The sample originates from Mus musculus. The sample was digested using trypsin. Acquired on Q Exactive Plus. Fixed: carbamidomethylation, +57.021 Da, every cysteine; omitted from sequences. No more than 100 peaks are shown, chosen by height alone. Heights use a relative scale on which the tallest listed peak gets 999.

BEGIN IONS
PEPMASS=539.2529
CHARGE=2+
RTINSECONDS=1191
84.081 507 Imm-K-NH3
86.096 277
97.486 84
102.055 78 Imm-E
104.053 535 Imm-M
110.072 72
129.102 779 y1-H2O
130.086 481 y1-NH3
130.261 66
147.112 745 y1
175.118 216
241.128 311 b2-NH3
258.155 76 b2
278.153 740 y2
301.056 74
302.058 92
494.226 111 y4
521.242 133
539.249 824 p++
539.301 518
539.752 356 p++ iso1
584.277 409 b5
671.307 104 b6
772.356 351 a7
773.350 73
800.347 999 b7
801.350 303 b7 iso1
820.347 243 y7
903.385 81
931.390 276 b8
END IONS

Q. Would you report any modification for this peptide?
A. No, there is none to report.

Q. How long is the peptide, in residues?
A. The peptide has 9 residues.

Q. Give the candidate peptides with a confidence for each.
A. TRPNDSEMK (secure)

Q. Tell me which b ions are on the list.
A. b2, b5, b6, b7 and b8.

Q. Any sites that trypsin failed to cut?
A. None were missed.